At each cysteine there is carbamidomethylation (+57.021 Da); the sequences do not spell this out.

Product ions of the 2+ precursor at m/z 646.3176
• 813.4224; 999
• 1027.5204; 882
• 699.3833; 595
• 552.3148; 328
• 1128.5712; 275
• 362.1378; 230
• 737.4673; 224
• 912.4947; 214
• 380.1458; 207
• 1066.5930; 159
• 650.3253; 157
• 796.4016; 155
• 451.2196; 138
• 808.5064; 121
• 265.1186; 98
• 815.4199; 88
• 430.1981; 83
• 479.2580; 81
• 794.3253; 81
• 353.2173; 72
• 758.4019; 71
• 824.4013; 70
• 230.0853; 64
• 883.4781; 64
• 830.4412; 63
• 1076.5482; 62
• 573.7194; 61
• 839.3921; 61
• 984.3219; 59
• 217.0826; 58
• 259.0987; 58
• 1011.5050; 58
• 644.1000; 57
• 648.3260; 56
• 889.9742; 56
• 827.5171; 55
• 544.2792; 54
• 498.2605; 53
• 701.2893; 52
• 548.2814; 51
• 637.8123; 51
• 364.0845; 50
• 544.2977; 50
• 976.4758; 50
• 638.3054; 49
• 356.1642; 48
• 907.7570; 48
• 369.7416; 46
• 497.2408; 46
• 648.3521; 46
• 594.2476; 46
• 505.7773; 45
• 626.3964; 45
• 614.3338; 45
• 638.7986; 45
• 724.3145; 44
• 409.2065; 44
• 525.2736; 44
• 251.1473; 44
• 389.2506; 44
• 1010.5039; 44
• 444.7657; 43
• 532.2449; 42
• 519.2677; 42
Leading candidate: YTDVNFYLTR - secure
Mass error: -2.9 ppm | Intensity explained: 57% | Cleavages seen: 7 of 9 | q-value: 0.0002 | Order taken from the database: L8-R10
Peak identities: internal-TD (217.0826); b2 (265.1186); b3-H2O (362.1378); b3 (380.1458); y3 (389.2506); internal-FYLT (525.2736); y4 (552.3148); prec-NH3^2+ (637.8123); y5 (699.3833); y6-NH3 (796.4016); y6 (813.4224); y7 (912.4947); y8-NH3 (1010.5039); y8 (1027.5204); y9 (1128.5712)

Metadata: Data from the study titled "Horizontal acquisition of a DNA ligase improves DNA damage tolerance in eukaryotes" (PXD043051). Source species: Adineta vaga. Conditions of this sample: material: whole animal soluble protein extract. Digestion of the proteins employed trypsin. Spectra were acquired on timsTOF Pro.